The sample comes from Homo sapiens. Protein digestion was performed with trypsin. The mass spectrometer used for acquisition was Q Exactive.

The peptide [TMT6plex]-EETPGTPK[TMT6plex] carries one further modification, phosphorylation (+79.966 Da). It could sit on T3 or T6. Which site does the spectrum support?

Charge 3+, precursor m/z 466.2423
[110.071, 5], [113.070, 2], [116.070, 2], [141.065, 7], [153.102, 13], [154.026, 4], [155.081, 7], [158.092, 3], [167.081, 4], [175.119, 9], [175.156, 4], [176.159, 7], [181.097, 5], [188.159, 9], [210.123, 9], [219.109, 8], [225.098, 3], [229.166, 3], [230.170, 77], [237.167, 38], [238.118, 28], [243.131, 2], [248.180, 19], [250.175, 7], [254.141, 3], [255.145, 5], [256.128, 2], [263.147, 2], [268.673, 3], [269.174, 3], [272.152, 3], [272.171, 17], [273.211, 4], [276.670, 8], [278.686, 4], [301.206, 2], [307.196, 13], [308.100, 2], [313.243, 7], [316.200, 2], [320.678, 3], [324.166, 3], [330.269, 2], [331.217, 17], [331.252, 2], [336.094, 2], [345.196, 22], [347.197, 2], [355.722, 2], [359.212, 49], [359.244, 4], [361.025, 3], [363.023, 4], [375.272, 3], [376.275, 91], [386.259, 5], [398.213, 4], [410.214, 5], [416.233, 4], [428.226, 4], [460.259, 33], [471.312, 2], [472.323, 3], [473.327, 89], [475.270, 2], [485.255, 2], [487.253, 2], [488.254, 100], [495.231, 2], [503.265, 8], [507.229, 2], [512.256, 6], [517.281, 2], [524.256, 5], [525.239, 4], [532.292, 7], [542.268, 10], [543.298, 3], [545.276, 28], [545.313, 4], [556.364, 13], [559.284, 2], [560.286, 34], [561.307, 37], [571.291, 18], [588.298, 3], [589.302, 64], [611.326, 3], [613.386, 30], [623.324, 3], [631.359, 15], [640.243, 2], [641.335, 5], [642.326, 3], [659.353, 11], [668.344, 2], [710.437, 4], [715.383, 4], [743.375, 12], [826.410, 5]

So it is T6: [TMT6plex]-EETPGT[Phospho]PK[TMT6plex]. For b_3 at 589.302 and b_5 at 743.375, T6 gives a match and placement on T3 gives none.

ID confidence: confident, 99%
Fragment matches: {"y_1": 376.275, "y_2": 473.327, "y_2++": 237.167, "b_1": 359.212, "b_2": 488.254, "b_3": 589.302, "b_5": 743.375, "y_1-NH3": 359.244, "y_3-H3PO4": 556.364, "y_3-H3PO4++": 278.686, "y_4-H3PO4": 613.386, "y_4-H3PO4++": 307.196, "y_5-H3PO4": 710.437, "y_5-H3PO4++": 355.722, "b_3-H2O": 571.291, "b_4-H2O": 668.344, "b_6-H3PO4": 826.410, "a_1": 331.217, "a_2": 460.259, "a_3": 561.307, "a_5": 715.383, "int PG": 155.081, "int TPG-H2O": 238.118, "int TPG": 256.128, "int PGT[Phospho]": 336.094, "whole tag": 230.170}